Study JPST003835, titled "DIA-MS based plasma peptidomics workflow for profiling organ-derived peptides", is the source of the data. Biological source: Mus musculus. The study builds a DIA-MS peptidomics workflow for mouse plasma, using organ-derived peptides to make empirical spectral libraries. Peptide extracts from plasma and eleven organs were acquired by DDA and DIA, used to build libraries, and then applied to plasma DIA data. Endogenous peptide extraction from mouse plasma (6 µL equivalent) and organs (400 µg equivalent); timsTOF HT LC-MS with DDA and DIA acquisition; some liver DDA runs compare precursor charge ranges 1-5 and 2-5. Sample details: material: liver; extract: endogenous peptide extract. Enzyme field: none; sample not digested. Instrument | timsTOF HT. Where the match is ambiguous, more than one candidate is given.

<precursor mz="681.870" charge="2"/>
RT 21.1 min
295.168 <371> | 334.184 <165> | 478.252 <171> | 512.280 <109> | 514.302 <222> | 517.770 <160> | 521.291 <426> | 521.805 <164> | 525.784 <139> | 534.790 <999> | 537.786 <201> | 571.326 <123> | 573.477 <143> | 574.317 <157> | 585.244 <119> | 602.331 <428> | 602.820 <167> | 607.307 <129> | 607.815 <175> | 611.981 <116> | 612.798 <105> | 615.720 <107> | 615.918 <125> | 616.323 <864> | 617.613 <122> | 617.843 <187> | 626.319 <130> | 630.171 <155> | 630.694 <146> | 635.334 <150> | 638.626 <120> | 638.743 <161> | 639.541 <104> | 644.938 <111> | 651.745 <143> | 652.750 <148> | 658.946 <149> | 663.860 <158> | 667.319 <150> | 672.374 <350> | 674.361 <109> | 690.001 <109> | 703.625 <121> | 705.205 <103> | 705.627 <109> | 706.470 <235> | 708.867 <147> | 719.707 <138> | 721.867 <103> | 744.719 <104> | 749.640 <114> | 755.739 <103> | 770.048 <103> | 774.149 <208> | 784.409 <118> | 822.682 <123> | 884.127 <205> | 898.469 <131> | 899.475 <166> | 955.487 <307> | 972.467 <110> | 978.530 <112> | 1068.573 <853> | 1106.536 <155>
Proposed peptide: KKQEGTPEGLYL
Confidence: confident, 99%
Next best: none close
Mods: none
Chemical formula: C61H99N15O20
Calculated monoisotopic mass: 1361.7191 Da
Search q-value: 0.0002
Protein: 26S proteasome regulatory subunit 4 (Psmc1, P62192)
Residues: 429-440
Order not shown by the fragments: Q3-E4, P7-E8
Marked peaks:
534.790 b10++
616.323 b11++
1068.573 b10
295.168 y2
672.374 b6
955.487 b9
514.302 b4
607.815 b11-NH3++
478.252 b9++
1106.536 y10
525.784 b10-H2O++
898.469 b8
607.307 b11-H2O++
571.326 b5